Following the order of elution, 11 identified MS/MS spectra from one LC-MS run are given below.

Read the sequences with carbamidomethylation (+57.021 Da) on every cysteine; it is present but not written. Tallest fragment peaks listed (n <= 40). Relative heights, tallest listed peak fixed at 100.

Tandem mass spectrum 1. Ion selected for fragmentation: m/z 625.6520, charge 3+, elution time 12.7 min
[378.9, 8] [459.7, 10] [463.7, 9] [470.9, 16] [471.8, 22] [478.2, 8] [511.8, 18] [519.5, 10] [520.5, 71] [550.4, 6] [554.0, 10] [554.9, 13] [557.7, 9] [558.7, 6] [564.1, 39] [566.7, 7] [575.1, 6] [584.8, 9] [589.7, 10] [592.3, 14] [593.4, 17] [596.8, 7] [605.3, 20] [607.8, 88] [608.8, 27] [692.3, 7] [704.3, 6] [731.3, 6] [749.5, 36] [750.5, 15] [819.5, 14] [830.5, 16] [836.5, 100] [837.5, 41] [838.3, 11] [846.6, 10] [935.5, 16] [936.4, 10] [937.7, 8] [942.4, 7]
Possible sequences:
1. GKTM[+15.9949]GHAGAIVSGSSGTAAAK, 0.90
Mass error: +1.4 ppm; Matched intensity: 56%; Cleavages seen: 6 of 20; Measured neutral mass: 1873.934 Da; Residues the ladder does not order: G1-G8, A9-I10, S15-K21
Ions assigned:
[378.9, 8][b(8)++] [459.7, 10][?] [463.7, 9][?] [470.9, 16][b(10)++] [471.8, 22][?] [478.2, 8][?] [511.8, 18][?] [519.5, 10][?] [520.5, 71][b(11)++] [550.4, 6][?] [554.0, 10][?] [554.9, 13][b(12)-H2O++] [557.7, 9][?] [558.7, 6][?] [564.1, 39][b(12)++] [566.7, 7][?] [575.1, 6][?] [584.8, 9][?] [589.7, 10][?] [592.3, 14][b(13)++] [593.4, 17][?] [596.8, 7][?] [605.3, 20][y(7)] [607.8, 88][?] [608.8, 27][?] [692.3, 7][y(8)] [704.3, 6][?] [731.3, 6][y(9)-H2O] [749.5, 36][y(9)] [750.5, 15][y(9) isotope] [819.5, 14][y(10)-NH3] [830.5, 16][?] [836.5, 100][y(10)] [837.5, 41][y(10) isotope] [838.3, 11][?] [846.6, 10][?] [935.5, 16][y(11)] [936.4, 10][y(11) isotope] [937.7, 8][?] [942.4, 7][?]

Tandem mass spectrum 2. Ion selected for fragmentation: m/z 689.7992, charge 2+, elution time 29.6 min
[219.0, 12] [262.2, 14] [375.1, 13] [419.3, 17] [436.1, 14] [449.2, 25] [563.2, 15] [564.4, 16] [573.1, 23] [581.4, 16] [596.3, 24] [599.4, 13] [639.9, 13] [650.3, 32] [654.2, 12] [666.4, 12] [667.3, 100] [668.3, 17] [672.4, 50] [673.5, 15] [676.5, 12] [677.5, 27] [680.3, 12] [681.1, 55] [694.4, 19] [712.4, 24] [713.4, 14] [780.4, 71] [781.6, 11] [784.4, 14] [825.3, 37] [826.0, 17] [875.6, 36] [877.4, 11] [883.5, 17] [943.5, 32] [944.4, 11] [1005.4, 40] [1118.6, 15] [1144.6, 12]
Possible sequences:
1. AYGGSYLAM[+15.9949]CNR, 0.99
Mass error: +2.4 ppm; Matched intensity: 50%; Cleavages seen: 6 of 11; Measured neutral mass: 1377.584 Da; Residues the ladder does not order: A1-Y2, G3-S5, C10-R12
Ions assigned:
[219.0, 12][?] [262.2, 14][?] [375.1, 13][?] [419.3, 17][?] [436.1, 14][b(5)] [449.2, 25][y(3)] [563.2, 15][?] [564.4, 16][?] [573.1, 23][y(10)++] [581.4, 16][b(6)-H2O] [596.3, 24][y(4)] [599.4, 13][b(6)] [639.9, 13][?] [650.3, 32][?] [654.2, 12][?] [666.4, 12][?] [667.3, 100][y(5)] [668.3, 17][y(5) isotope] [672.4, 50][?] [673.5, 15][?] [676.5, 12][?] [677.5, 27][?] [680.3, 12][?] [681.1, 55][precursor-H2O++] [694.4, 19][b(7)-H2O] [712.4, 24][b(7)] [713.4, 14][b(7) isotope] [780.4, 71][y(6)] [781.6, 11][?] [784.4, 14][?] [825.3, 37][?] [826.0, 17][?] [875.6, 36][?] [877.4, 11][?] [883.5, 17][?] [943.5, 32][y(7)] [944.4, 11][y(7) isotope] [1005.4, 40][?] [1118.6, 15][?] [1144.6, 12][y(10)]

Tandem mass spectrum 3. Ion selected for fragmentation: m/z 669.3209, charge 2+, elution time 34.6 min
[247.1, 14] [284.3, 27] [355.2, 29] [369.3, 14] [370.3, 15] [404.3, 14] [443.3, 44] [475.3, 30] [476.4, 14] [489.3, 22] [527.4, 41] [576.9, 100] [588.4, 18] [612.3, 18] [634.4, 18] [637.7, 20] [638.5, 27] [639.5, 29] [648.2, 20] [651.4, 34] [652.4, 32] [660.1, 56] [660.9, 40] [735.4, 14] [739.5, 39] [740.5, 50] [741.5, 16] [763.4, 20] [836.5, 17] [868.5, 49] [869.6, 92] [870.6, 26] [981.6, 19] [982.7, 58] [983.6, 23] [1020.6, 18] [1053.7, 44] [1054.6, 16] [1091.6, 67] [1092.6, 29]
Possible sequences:
1. VM[+15.9949]AGSLDIDASDK, 0.90
Mass error: +6.9 ppm; Matched intensity: 18%; Cleavages seen: 4 of 12; Measured neutral mass: 1336.627 Da; Residues the ladder does not order: V1-M2, G4-L6, I8-K13
Ions assigned:
[247.1, 14][b(2)] [284.3, 27][?] [355.2, 29][?] [369.3, 14][?] [370.3, 15][?] [404.3, 14][?] [443.3, 44][?] [475.3, 30][?] [476.4, 14][?] [489.3, 22][?] [527.4, 41][?] [576.9, 100][?] [588.4, 18][?] [612.3, 18][?] [634.4, 18][?] [637.7, 20][?] [638.5, 27][?] [639.5, 29][?] [648.2, 20][y(6)] [651.4, 34][?] [652.4, 32][?] [660.1, 56][precursor-H2O++] [660.9, 40][?] [735.4, 14][?] [739.5, 39][?] [740.5, 50][?] [741.5, 16][?] [763.4, 20][y(7)] [836.5, 17][?] [868.5, 49][?] [869.6, 92][?] [870.6, 26][?] [981.6, 19][?] [982.7, 58][?] [983.6, 23][?] [1020.6, 18][y(10)] [1053.7, 44][?] [1054.6, 16][?] [1091.6, 67][y(11)] [1092.6, 29][y(11) isotope]

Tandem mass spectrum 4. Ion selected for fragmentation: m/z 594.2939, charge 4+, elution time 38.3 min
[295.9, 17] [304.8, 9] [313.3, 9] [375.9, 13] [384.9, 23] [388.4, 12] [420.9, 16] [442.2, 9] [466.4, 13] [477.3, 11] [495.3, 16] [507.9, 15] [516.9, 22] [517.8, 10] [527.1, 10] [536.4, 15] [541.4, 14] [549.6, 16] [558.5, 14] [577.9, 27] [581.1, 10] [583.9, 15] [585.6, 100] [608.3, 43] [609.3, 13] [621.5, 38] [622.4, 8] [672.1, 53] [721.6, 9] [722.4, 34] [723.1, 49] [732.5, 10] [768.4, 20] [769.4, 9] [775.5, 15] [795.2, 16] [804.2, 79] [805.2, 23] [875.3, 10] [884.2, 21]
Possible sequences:
1. HAQGTICYTTSPIHTPESFVK, 0.90
Mass error: +1.8 ppm; Matched intensity: 48%; Cleavages seen: 7 of 20; Measured neutral mass: 2373.146 Da; Residues the ladder does not order: H1-T5, P12-K21
Ions assigned:
[295.9, 17][?] [304.8, 9][b(6)++] [313.3, 9][?] [375.9, 13][?] [384.9, 23][b(7)++] [388.4, 12][?] [420.9, 16][?] [442.2, 9][?] [466.4, 13][b(8)++] [477.3, 11][b(5)-H2O] [495.3, 16][b(5)] [507.9, 15][?] [516.9, 22][b(9)++] [517.8, 10][?] [527.1, 10][?] [536.4, 15][?] [541.4, 14][?] [549.6, 16][?] [558.5, 14][?] [577.9, 27][y(10)++] [581.1, 10][?] [583.9, 15][?] [585.6, 100][?] [608.3, 43][b(6)] [609.3, 13][?] [621.5, 38][y(11)++] [622.4, 8][?] [672.1, 53][y(12)++] [721.6, 9][?] [722.4, 34][y(13)++] [723.1, 49][?] [732.5, 10][?] [768.4, 20][b(7)] [769.4, 9][b(7) isotope] [775.5, 15][?] [795.2, 16][?] [804.2, 79][y(14)++] [805.2, 23][?] [875.3, 10][?] [884.2, 21][y(15)++]

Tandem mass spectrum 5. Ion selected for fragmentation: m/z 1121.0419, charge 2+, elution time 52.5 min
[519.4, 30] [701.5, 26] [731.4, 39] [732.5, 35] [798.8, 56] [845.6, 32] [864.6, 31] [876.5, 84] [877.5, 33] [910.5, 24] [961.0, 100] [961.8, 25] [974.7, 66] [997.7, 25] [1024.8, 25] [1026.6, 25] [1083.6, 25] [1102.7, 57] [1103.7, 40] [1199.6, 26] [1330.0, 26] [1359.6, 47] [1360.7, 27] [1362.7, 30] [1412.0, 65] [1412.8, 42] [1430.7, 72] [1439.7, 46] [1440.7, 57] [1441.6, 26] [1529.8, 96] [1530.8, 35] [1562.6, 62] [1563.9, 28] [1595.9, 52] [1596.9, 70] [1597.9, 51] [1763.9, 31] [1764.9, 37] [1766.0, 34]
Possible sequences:
1. AQALGATVVACSDSSGYVIDEK, 0.90
Mass error: +2.8 ppm; Matched intensity: 24%; Cleavages seen: 6 of 21; Measured neutral mass: 2240.069 Da; Residues the ladder does not order: A1-V8, S12-D13, S15-K22
Ions assigned:
[519.4, 30][?] [701.5, 26][?] [731.4, 39][?] [732.5, 35][?] [798.8, 56][?] [845.6, 32][?] [864.6, 31][b(10)-H2O] [876.5, 84][?] [877.5, 33][?] [910.5, 24][y(8)] [961.0, 100][?] [961.8, 25][?] [974.7, 66][?] [997.7, 25][y(9)] [1024.8, 25][b(11)-H2O] [1026.6, 25][?] [1083.6, 25][?] [1102.7, 57][?] [1103.7, 40][?] [1199.6, 26][y(11)] [1330.0, 26][?] [1359.6, 47][y(12)] [1360.7, 27][y(12) isotope] [1362.7, 30][?] [1412.0, 65][?] [1412.8, 42][?] [1430.7, 72][y(13)] [1439.7, 46][?] [1440.7, 57][?] [1441.6, 26][?] [1529.8, 96][y(14)] [1530.8, 35][y(14) isotope] [1562.6, 62][?] [1563.9, 28][?] [1595.9, 52][?] [1596.9, 70][?] [1597.9, 51][?] [1763.9, 31][?] [1764.9, 37][?] [1766.0, 34][?]

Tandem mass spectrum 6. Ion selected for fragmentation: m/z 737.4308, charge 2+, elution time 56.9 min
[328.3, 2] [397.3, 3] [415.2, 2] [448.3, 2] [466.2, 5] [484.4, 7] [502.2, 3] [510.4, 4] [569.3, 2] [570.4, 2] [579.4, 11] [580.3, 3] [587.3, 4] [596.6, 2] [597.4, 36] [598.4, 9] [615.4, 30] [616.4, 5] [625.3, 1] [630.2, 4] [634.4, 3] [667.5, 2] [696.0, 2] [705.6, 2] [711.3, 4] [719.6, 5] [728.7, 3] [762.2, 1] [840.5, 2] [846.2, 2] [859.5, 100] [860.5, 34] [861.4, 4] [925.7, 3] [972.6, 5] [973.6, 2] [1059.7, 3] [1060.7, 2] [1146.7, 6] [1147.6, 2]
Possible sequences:
1. TLLSSIPGASVTSIK, 0.99
Mass error: +1.4 ppm; Matched intensity: 79%; Cleavages seen: 7 of 14; Measured neutral mass: 1472.847 Da; Residues the ladder does not order: T1-L3, P7-G8, S10-V11, T12-K15
Ions assigned:
[328.3, 2][?] [397.3, 3][b(4)-H2O] [415.2, 2][b(4)] [448.3, 2][y(4)] [466.2, 5][?] [484.4, 7][b(5)-H2O] [502.2, 3][b(5)] [510.4, 4][?] [569.3, 2][?] [570.4, 2][?] [579.4, 11][?] [580.3, 3][?] [587.3, 4][?] [596.6, 2][?] [597.4, 36][b(6)-H2O] [598.4, 9][b(6)-H2O isotope] [615.4, 30][b(6)] [616.4, 5][?] [625.3, 1][?] [630.2, 4][?] [634.4, 3][y(6)] [667.5, 2][?] [696.0, 2][?] [705.6, 2][y(7)] [711.3, 4][?] [719.6, 5][?] [728.7, 3][precursor-H2O++] [762.2, 1][?] [840.5, 2][b(9)] [846.2, 2][?] [859.5, 100][y(9)] [860.5, 34][y(9) isotope] [861.4, 4][?] [925.7, 3][?] [972.6, 5][y(10)] [973.6, 2][y(10) isotope] [1059.7, 3][y(11)] [1060.7, 2][y(11) isotope] [1146.7, 6][y(12)] [1147.6, 2][y(12) isotope]

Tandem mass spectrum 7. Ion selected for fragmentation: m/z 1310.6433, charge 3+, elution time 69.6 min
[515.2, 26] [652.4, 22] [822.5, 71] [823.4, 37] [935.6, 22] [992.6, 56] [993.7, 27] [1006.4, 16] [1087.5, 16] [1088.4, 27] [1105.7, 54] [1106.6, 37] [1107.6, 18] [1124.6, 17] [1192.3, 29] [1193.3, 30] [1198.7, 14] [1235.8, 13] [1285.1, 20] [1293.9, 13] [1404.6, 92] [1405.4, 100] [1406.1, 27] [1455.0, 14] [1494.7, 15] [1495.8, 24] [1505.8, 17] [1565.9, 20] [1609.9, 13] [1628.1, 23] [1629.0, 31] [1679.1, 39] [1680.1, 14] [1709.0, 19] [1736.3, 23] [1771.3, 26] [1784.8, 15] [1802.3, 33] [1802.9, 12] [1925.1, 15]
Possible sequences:
1. SFGVALTSCTVPAAGKPTFDLAEDEMELGIGIHGEPGR, 0.90
Mass error: +2.7 ppm; Matched intensity: 49%; Cleavages seen: 12 of 37; Measured neutral mass: 3928.908 Da; Residues the ladder does not order: S1-T7, S8-V11, P12-A14, G15-K16, P17-E23, E25-E27, G31-I32, G34-R38
Ions assigned:
[515.2, 26][y(5)] [652.4, 22][y(6)] [822.5, 71][y(8)] [823.4, 37][y(8) isotope] [935.6, 22][y(9)] [992.6, 56][y(10)] [993.7, 27][y(10) isotope] [1006.4, 16][?] [1087.5, 16][b(22)-H2O++ or y(11)-H2O] [1088.4, 27][?] [1105.7, 54][y(11)] [1106.6, 37][y(11) isotope] [1107.6, 18][?] [1124.6, 17][?] [1192.3, 29][y(22)++] [1193.3, 30][?] [1198.7, 14][?] [1235.8, 13][?] [1285.1, 20][y(24)++] [1293.9, 13][?] [1404.6, 92][y(27)++] [1405.4, 100][?] [1406.1, 27][?] [1455.0, 14][?] [1494.7, 15][y(14)] [1495.8, 24][?] [1505.8, 17][?] [1565.9, 20][?] [1609.9, 13][y(15)] [1628.1, 23][y(31)++] [1629.0, 31][?] [1679.1, 39][?] [1680.1, 14][?] [1709.0, 19][?] [1736.3, 23][?] [1771.3, 26][?] [1784.8, 15][?] [1802.3, 33][?] [1802.9, 12][?] [1925.1, 15][?]

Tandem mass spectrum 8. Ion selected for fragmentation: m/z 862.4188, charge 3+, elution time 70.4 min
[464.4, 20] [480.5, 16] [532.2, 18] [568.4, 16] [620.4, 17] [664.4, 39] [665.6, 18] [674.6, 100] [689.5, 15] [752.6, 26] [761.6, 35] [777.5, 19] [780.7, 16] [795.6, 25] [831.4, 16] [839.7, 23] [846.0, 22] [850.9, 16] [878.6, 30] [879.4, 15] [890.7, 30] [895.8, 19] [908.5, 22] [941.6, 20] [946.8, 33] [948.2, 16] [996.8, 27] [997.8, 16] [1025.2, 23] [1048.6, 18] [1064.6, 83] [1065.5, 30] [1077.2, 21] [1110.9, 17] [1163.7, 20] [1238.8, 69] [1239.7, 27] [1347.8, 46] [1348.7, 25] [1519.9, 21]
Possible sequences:
1. EHIAATATISAGDPSVGETIAEAMDK, 0.90
Mass error: +0.7 ppm; Matched intensity: 70%; Cleavages seen: 11 of 25; Measured neutral mass: 2584.235 Da; Residues the ladder does not order: E1-A7, S10-A11, G12-D13, P14-S15, G17-E18, A21-E22, A23-K26
Ions assigned:
[464.4, 20][y(4)] [480.5, 16][?] [532.2, 18][?] [568.4, 16][?] [620.4, 17][?] [664.4, 39][y(6)] [665.6, 18][y(6) isotope] [674.6, 100][y(13)++] [689.5, 15][?] [752.6, 26][b(16)-H2O++] [761.6, 35][b(16)++] [777.5, 19][y(7)] [780.7, 16][?] [795.6, 25][b(8)] [831.4, 16][?] [839.7, 23][y(17)++] [846.0, 22][?] [850.9, 16][?] [878.6, 30][y(8)] [879.4, 15][?] [890.7, 30][b(9)-H2O] [895.8, 19][?] [908.5, 22][b(9)] [941.6, 20][?] [946.8, 33][y(19)++] [948.2, 16][?] [996.8, 27][?] [997.8, 16][?] [1025.2, 23][?] [1048.6, 18][b(11)-H2O] [1064.6, 83][y(10)] [1065.5, 30][y(10) isotope] [1077.2, 21][?] [1110.9, 17][?] [1163.7, 20][y(11)] [1238.8, 69][b(13)] [1239.7, 27][b(13) isotope] [1347.8, 46][y(13)] [1348.7, 25][y(13) isotope] [1519.9, 21][y(15)]

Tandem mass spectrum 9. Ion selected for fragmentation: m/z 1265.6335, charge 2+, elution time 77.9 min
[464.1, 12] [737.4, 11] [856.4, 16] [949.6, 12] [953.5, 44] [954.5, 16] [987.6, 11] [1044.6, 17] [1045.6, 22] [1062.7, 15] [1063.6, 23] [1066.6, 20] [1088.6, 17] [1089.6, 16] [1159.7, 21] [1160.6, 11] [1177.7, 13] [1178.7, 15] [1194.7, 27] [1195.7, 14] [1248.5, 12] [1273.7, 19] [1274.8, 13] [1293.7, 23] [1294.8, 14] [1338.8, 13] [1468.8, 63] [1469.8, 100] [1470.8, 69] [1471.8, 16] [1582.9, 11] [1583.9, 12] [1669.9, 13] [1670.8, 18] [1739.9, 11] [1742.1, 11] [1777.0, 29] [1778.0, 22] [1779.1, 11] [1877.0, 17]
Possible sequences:
1. LIASENYASLPVLATM[+15.9949]GTWFSDK, 0.90
Mass error: +2.5 ppm; Matched intensity: 24%; Cleavages seen: 6 of 22; Measured neutral mass: 2529.252 Da; Residues the ladder does not order: L1-Y7, A8-S9, V12-A14, M16-K23
Ions assigned:
[464.1, 12][?] [737.4, 11][?] [856.4, 16][?] [949.6, 12][b(9)] [953.5, 44][?] [954.5, 16][?] [987.6, 11][y(8)] [1044.6, 17][b(10)-H2O] [1045.6, 22][b(10)-NH3] [1062.7, 15][b(10)] [1063.6, 23][?] [1066.6, 20][?] [1088.6, 17][y(9)] [1089.6, 16][?] [1159.7, 21][b(11)] [1160.6, 11][b(11) isotope] [1177.7, 13][?] [1178.7, 15][?] [1194.7, 27][?] [1195.7, 14][?] [1248.5, 12][?] [1273.7, 19][?] [1274.8, 13][?] [1293.7, 23][?] [1294.8, 14][?] [1338.8, 13][?] [1468.8, 63][y(13)] [1469.8, 100][?] [1470.8, 69][?] [1471.8, 16][?] [1582.9, 11][?] [1583.9, 12][?] [1669.9, 13][?] [1670.8, 18][?] [1739.9, 11][y(16)] [1742.1, 11][?] [1777.0, 29][?] [1778.0, 22][?] [1779.1, 11][?] [1877.0, 17][?]

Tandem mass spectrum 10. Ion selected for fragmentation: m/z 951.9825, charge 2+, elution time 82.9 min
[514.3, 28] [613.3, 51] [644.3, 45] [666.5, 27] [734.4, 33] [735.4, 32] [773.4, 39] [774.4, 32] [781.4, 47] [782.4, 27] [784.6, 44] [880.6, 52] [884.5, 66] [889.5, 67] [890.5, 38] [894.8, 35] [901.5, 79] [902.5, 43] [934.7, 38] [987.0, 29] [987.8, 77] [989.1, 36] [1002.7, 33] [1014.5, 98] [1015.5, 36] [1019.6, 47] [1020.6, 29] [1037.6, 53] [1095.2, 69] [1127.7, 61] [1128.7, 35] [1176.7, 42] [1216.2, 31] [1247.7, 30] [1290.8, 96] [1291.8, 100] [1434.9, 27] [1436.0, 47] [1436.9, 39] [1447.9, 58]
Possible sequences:
1. DLDLGVYLLQETDSHGK, 0.99
Mass error: +7.0 ppm; Matched intensity: 39%; Cleavages seen: 7 of 16; Measured neutral mass: 1901.950 Da; Residues the ladder does not order: D1-G5, T12-K17
Ions assigned:
[514.3, 28][b(5)] [613.3, 51][b(6)] [644.3, 45][y(6)] [666.5, 27][?] [734.4, 33][?] [735.4, 32][?] [773.4, 39][y(7)] [774.4, 32][?] [781.4, 47][?] [782.4, 27][?] [784.6, 44][?] [880.6, 52][?] [884.5, 66][?] [889.5, 67][b(8)] [890.5, 38][b(8) isotope] [894.8, 35][?] [901.5, 79][y(8)] [902.5, 43][y(8) isotope] [934.7, 38][?] [987.0, 29][?] [987.8, 77][?] [989.1, 36][?] [1002.7, 33][b(9)] [1014.5, 98][y(9)] [1015.5, 36][y(9) isotope] [1019.6, 47][?] [1020.6, 29][?] [1037.6, 53][?] [1095.2, 69][?] [1127.7, 61][y(10)] [1128.7, 35][y(10) isotope] [1176.7, 42][?] [1216.2, 31][?] [1247.7, 30][?] [1290.8, 96][y(11)] [1291.8, 100][?] [1434.9, 27][?] [1436.0, 47][?] [1436.9, 39][?] [1447.9, 58][?]

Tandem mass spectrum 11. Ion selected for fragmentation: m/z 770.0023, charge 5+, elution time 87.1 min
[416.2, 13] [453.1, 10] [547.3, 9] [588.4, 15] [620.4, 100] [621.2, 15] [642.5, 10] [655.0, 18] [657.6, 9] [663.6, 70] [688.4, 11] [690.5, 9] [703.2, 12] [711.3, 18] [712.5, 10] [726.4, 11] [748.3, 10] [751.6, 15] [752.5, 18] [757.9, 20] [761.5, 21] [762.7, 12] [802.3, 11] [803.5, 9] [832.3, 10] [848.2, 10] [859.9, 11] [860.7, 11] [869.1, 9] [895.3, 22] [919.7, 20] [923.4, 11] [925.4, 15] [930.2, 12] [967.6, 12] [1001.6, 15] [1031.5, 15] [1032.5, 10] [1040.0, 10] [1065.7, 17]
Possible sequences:
1. KPGKLPGQVYSETFALEYGEETLTVHQDAIKPGSR, 0.90
Mass error: +3.0 ppm; Matched intensity: 13%; Cleavages seen: 6 of 34; Measured neutral mass: 3844.975 Da; Residues the ladder does not order: K1-L16, G19-L23, T24-A29, I30-K31, P32-R35
Ions assigned:
[416.2, 13][y(4)] [453.1, 10][?] [547.3, 9][?] [588.4, 15][?] [620.4, 100][?] [621.2, 15][?] [642.5, 10][?] [655.0, 18][y(12)++] [657.6, 9][y(6)] [663.6, 70][?] [688.4, 11][?] [690.5, 9][?] [703.2, 12][?] [711.3, 18][?] [712.5, 10][?] [726.4, 11][?] [748.3, 10][?] [751.6, 15][?] [752.5, 18][?] [757.9, 20][?] [761.5, 21][?] [762.7, 12][?] [802.3, 11][?] [803.5, 9][?] [832.3, 10][?] [848.2, 10][?] [859.9, 11][?] [860.7, 11][?] [869.1, 9][?] [895.3, 22][?] [919.7, 20][y(17)++] [923.4, 11][b(17)++] [925.4, 15][?] [930.2, 12][?] [967.6, 12][?] [1001.6, 15][?] [1031.5, 15][?] [1032.5, 10][?] [1040.0, 10][?] [1065.7, 17][y(19)++]

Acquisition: The sample derives from Cutibacterium granulosum DSM 20700. Proteins were subjected to digestion with trypsin. Setup: Orbitrap Fusion Lumos, CID. Fragments were measured at unit resolution, so match them within 0.5 m/z.